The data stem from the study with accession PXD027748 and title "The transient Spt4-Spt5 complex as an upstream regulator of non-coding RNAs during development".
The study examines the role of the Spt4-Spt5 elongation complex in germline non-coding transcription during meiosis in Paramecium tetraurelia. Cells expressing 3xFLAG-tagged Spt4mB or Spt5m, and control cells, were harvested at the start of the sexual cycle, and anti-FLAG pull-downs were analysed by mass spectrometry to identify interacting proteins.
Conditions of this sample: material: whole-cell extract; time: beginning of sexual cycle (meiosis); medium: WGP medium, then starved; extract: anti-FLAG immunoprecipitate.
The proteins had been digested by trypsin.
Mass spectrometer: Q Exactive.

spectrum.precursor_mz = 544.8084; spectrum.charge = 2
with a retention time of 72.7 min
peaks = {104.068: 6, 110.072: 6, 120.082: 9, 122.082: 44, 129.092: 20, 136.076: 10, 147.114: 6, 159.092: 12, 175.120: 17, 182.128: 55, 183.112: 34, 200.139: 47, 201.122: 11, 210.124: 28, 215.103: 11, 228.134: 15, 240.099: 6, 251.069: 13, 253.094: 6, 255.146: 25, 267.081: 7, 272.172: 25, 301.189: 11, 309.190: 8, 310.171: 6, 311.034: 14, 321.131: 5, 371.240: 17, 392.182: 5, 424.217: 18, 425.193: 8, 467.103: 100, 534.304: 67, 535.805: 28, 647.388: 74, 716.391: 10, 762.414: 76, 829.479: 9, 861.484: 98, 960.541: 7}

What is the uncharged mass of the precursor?
In daltons, 1087.602, from (m/z − 1.00728) × 2.

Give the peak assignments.
175.120: y1 +R
272.172: y2 +P
371.240: y3 +V
534.304: y4 +Y
647.388: y5 +I
762.414: y6 +D
861.484: y7 +V
228.134: b2 +QV
255.146: y2-NH3
210.124: b2-H2O
309.190: b3-H2O
424.217: b4-H2O
200.139: a2
535.805: precursor-H2O++
215.103: int. VD
392.182: int. DIY
136.076: imm. Y

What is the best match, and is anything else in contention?
QVVDIYVPR
Confidence: 99%

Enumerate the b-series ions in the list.
b2.